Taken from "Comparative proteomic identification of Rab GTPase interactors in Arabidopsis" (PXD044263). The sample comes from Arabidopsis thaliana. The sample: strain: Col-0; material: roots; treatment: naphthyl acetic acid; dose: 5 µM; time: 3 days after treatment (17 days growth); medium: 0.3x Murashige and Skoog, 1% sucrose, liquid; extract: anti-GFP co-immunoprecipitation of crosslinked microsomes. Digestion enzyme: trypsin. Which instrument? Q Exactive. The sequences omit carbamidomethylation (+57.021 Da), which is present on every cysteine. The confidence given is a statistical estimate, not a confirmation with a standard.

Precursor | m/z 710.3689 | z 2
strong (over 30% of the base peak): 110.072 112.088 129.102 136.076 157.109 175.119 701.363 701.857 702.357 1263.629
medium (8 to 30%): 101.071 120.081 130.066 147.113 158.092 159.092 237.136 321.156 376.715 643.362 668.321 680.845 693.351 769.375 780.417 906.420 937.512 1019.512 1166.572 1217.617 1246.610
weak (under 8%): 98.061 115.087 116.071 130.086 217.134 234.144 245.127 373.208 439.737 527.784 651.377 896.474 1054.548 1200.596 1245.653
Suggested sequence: RPFLHTGSWYR
Posterior probability: 0.50
Could also be: RPFIHTGSWYR [0.50]
Mass alone cannot separate the I and L versions.
Observed mass: 1418.723 Da
Matched peaks, taking the likeliest candidate: imm(H) 110.072 | imm(R-NH3) 112.088 | imm(F) 120.081 | imm(Y) 136.076 | y1-H2O 157.109 | y1-NH3 158.092 | imm(W) 159.092 | y1 175.119 | int(PF-CO) 217.134 | b2-NH3 237.136 | int(PF) 245.127 | y2-NH3 321.156 | b6²⁺ 376.715 | b8-H2O²⁺ 439.737 | b5 651.377 | y5 668.321 | precursor-H2O²⁺ 701.363 | precursor-NH3²⁺ 701.857 | precursor-NH3²⁺ iso1 702.357 | y6 769.375 | b8 896.474 | y7 906.420 | y8 1019.512 | y9 1166.572 | y10-NH3 1246.610 | y10 1263.629